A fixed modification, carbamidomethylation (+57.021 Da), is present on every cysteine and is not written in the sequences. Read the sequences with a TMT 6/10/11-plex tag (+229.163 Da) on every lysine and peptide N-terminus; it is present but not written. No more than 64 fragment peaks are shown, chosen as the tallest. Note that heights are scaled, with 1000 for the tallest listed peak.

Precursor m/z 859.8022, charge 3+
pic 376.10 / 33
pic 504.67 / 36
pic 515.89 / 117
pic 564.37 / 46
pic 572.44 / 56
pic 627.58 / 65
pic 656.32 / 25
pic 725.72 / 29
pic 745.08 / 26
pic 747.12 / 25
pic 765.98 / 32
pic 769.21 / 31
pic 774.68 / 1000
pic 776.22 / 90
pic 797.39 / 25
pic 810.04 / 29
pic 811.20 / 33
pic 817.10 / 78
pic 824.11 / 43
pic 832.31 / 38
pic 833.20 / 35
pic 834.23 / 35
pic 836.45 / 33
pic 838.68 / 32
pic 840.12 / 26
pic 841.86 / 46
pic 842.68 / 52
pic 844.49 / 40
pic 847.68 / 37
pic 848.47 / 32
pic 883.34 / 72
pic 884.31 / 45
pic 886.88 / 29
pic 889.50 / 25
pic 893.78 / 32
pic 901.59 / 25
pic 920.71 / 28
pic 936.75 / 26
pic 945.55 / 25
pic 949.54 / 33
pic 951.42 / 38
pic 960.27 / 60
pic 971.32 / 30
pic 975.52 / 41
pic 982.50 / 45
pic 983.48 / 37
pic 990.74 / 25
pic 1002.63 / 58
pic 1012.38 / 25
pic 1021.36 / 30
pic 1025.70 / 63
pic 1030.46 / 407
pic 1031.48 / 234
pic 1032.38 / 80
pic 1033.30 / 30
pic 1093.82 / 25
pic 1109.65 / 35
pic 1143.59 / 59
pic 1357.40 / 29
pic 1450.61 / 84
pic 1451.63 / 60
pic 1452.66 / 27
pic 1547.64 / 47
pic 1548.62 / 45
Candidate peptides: {"EPSLLNFPPPLPALSDLWDAR": "fairly high"}
Mods: only the fixed ones | Molecular formula: C118[13C]4H186N27[15N]O33 | Calculated mass: 2576.3842 Da | Mass error: +0.2 ppm | Explained intensity: 54% | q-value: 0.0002 | Neutral mass: 2576.385 Da
Fragment matches:
975.52 → y8+
1143.59 → y10+
1450.61 → y13+
1547.64 → y14+
774.68 → y14++
656.32 → b4+
769.21 → b5+
883.34 → b6+
1030.46 → b7+
515.89 → b7++
884.31 → b6+ isotope
1031.48 → b7+ isotope
1451.63 → y13+ isotope
1548.62 → y14+ isotope

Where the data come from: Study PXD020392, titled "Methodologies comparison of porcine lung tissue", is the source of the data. Species of origin: Sus scrofa domesticus. The sample: material: lung tissue; tmt mix: control and hydrogen sulfide inhalation lung samples; fraction: fraction 4. The proteins had been digested by trypsin. Tandem mass spectra were obtained on Orbitrap Fusion Lumos by means of CID fragmentation. Fragment m/z values are accurate only to about 0.5.